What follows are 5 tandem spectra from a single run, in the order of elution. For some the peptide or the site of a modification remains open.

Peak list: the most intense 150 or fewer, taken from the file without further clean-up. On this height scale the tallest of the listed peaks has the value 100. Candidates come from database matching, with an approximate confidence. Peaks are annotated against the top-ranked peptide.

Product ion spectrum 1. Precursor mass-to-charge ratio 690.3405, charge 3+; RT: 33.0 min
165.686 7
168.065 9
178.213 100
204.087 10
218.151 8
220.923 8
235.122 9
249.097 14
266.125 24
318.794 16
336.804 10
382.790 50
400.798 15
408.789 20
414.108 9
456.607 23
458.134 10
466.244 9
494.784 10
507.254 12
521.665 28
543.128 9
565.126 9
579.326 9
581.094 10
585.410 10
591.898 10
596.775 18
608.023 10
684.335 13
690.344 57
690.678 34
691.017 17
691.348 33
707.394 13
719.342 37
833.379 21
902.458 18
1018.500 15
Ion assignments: 218.151 y2+ | 249.097 b2-NH3+ | 266.125 b2+ | 466.244 b4+ | 507.254 y4+ | 579.326 b5+ | 684.335 p-H2O+++ | 690.344 p+++ | 690.678 p+++ 13C | 691.017 p+++ 13C2 | 691.348 p+++ 13C3 | 707.394 b6+ | 719.342 y6+ | 833.379 y7+ | 902.458 y16++ | 1018.500 y9+
Matches:
1. HQTVLQNTEGKNPDAW(diox)AK | probable
Formula: C88H137N27O31 | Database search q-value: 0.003

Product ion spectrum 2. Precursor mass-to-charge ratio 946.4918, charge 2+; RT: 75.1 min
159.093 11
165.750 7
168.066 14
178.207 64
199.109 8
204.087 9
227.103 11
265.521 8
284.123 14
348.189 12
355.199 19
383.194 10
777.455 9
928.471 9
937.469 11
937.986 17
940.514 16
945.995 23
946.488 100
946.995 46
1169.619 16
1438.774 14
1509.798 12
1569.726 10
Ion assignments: 199.109 a2+ | 227.103 b2+ | 284.123 b3+ | 348.189 y3+ | 355.199 a4+ | 383.194 b4+ | 777.455 y7+ | 937.986 p-NH3++ | 940.514 y8+ | 1509.798 y14+
Matches:
1. PEGVANGVEVYSTKINSK | probable
Formula: C82H134N22O29 | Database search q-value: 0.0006

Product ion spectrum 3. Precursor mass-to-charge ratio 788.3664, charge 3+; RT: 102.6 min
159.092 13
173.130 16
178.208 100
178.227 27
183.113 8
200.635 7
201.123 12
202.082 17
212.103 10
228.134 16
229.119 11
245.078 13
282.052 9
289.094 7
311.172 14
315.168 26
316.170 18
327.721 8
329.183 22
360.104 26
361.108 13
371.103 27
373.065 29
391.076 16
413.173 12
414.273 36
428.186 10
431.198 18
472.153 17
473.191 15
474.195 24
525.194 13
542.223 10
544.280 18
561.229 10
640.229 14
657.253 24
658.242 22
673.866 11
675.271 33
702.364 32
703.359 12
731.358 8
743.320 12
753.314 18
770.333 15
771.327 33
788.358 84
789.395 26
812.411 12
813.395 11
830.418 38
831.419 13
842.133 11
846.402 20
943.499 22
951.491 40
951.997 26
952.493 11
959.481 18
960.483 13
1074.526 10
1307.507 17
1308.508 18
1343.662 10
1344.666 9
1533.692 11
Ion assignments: 373.065 b3-H2O+ | 391.076 b3+ | 414.273 y4+ | 702.364 y6+ | 813.395 y7-NH3+ | 830.418 y7+ | 831.419 y7+ 13C | 943.499 y8+ | 951.491 y17++ | 951.997 y17++ 13C | 952.493 y17++ 13C2 | 1307.507 b12+ | 1308.508 b12+ 13C | 1343.662 y12+ | 1344.666 y12+ 13C | 1533.692 b14+
Matches:
1. C(pyrocam)SC(cam)APGYKLGDDLLQC(cam)QPAVK | possible

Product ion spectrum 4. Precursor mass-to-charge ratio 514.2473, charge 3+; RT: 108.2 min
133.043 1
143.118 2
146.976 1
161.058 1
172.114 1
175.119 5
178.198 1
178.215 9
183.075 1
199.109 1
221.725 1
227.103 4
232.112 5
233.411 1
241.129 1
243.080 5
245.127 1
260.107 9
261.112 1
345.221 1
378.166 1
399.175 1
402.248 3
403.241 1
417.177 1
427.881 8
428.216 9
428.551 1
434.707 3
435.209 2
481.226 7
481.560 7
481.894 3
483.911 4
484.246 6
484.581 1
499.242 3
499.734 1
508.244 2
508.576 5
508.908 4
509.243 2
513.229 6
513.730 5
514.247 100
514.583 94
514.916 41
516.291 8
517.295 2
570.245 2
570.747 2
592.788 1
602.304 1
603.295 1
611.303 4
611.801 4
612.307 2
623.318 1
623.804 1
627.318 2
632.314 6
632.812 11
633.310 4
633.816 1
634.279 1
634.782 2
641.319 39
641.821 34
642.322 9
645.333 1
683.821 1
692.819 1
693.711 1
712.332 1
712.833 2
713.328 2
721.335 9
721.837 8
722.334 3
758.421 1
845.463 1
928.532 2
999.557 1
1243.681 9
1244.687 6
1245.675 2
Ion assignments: no ion series assigned
Matches: unknown

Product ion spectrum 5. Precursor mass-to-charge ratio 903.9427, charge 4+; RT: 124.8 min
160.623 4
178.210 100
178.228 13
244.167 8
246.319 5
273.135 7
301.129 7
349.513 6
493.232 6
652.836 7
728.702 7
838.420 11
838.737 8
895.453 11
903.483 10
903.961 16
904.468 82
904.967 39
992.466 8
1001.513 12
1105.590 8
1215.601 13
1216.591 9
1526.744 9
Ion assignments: 244.167 y2+ | 273.135 a2+ | 301.129 b2+ | 838.420 b6+ | 1001.513 y9+ | 1215.601 y11+
Matches:
1. HYFPRHPNVFGFC(cam)KADLFYDVEALDLESPK isolated at M+1 | possible

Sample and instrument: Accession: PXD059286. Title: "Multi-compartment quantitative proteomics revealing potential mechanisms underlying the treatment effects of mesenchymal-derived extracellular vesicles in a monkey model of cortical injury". The analysed material came from Macaca mulatta. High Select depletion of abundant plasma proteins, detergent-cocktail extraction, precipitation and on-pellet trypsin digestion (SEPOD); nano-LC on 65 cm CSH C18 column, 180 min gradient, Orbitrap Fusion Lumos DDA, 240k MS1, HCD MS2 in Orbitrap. Sample details: material: depleted plasma; health: cortical injury of primary motor cortex; time: 14 days after injury (before second infusion). Proteolysis was carried out with trypsin. The instrument was Orbitrap Fusion Lumos, and the fragmentation method was HCD.